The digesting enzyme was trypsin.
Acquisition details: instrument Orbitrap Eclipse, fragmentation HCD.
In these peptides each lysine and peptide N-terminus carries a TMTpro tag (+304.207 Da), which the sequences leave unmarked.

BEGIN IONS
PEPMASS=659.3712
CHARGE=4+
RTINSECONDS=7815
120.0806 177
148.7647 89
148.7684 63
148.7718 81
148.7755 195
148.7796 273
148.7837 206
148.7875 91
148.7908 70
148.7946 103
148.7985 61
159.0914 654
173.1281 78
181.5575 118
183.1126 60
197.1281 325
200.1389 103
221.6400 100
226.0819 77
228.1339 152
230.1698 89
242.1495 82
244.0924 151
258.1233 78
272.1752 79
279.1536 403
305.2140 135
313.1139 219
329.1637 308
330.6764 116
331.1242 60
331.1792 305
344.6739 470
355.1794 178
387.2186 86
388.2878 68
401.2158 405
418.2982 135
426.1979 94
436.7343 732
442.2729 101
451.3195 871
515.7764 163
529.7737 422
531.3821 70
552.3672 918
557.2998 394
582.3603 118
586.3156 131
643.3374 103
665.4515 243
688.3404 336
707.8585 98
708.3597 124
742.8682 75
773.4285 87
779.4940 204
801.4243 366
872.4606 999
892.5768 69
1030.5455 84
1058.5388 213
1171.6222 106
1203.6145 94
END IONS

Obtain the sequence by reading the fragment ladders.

The precursor appears at m/z 659.3712 with charge 4+; its neutral mass is 2633.456 Da.

y series, reading in from the C-terminus, initial value water plus a proton (19.018):
y1 451.3195: +432.3017 = K(+304.21)
y2 552.3672: +101.0477 = T
y3 665.4515: +113.0843 = L/I
y4 779.4940: +114.0425 = N
y5 892.5768: +113.0828 = L/I
Taking the last y ion from MH+ leaves 1741.89 = a stretch of undetermined residues

Starting from a proton (1.007), the b series reads from the N-terminus:
b1 442.2729: +441.2656 = H with the terminal +304.21
b2 557.2998: +115.0269 = D
b3 688.3404: +131.0406 = M
b4 801.4243: +113.0839 = L/I
b5 872.4606: +71.0363 = A
b6 1058.5388: +186.0782 = W
b7 1171.6222: +113.0834 = L/I

Given the precursor mass, the b ion at 1171.6222 and the y ion at 892.5768 break bonds that are 571.27 apart: a stretch of undetermined residues

That gives HDMLAWL[571.27 Da]LNLTK; these steps do not settle the rest. I and L are not distinguished.

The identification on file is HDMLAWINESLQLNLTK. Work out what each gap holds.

571.27 Da is NESLQ, whose residues add up to 571.260.
Whole peptide: calculated 2633.450 Da, measured 2633.456.

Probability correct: 99%
Fragment annotation: 159.0914 = Imm-W | 200.1389 = IN-CO internal | 221.6400 = b1++ | 226.0819 = NE-H2O internal | 228.1339 = IN internal | 242.1495 = LQ internal | 244.0924 = NE internal | 258.1233 = AW internal | 279.1536 = b2++ | 305.2140 = intact tag | 313.1139 = NES-H2O internal | 331.1242 = NES internal | 344.6739 = b3++ | 401.2158 = b4++ | 436.7343 = b5++ | 442.2729 = b1 | 451.3195 = y1 | 529.7737 = b6++ | 552.3672 = y2 | 557.2998 = b2 | 586.3156 = b7++ | 643.3374 = b8++ | 665.4515 = y3 | 688.3404 = b3 | 707.8585 = b9++ | 708.3597 = b9++ 13C | 742.8682 = b10-NH3++ | 773.4285 = a4 | 779.4940 = y4 | 801.4243 = b4 | 872.4606 = b5 | 892.5768 = y5 | 1030.5455 = a6 | 1058.5388 = b6 | 1171.6222 = b7